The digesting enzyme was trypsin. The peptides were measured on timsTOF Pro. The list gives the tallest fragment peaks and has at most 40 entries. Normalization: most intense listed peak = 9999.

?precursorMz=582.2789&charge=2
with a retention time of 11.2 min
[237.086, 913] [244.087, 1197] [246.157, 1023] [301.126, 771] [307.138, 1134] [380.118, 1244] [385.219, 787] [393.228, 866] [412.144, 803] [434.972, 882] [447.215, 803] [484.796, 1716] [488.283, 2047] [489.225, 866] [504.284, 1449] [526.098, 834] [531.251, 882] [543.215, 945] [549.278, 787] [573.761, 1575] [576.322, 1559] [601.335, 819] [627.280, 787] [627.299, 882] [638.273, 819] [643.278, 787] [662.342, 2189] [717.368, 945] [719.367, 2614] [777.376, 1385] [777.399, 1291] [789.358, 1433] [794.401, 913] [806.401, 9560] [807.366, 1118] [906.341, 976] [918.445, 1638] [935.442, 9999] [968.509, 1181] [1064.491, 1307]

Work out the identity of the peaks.
y2 +AR 246.157 | y4 +LE 488.283 | y6 +SS 662.342 | y7 +G 719.367 | y8 +S 806.401 | y9 +E 935.442 | y10 +E 1064.491 | b8 789.358 | parent-NH3++ 573.761

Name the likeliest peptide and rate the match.
VEESGSSLEAR (0.99)

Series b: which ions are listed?
b8.

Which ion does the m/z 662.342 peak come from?
The peak at m/z 662.342 belongs to y6, i.e. the last 6 residues (SSLEAR), charge 1+.